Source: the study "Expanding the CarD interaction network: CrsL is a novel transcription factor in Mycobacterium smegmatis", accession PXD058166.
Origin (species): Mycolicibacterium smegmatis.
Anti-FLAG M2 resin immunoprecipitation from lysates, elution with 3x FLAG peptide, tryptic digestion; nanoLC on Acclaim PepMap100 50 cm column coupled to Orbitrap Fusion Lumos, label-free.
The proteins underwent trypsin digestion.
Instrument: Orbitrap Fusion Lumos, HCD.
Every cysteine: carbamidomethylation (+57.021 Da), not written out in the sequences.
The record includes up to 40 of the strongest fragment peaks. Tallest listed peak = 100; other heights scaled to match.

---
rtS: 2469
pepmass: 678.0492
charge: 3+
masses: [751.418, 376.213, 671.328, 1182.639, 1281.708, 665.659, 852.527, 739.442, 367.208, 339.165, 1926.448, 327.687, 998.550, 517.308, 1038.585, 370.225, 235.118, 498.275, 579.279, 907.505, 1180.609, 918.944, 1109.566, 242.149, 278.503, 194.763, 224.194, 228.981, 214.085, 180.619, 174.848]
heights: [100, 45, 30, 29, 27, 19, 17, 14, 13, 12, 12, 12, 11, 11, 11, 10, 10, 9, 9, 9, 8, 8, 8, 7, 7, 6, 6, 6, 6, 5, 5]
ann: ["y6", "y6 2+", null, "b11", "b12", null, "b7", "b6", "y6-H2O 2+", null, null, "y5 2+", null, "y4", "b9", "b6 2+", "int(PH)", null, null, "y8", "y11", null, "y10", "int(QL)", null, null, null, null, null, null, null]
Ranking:
1) LRVEQLLADSGVPHTIQR (prob. 99%)
PTMs: none | Calculated mass: 2031.1225 Da | Mass error: +1.6 ppm | Intensity explained: 68% | Cleavages seen: 9 of 17 | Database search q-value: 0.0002 | Measured neutral mass: 2031.126 Da | Order taken from the database: L1-L6, T15-R18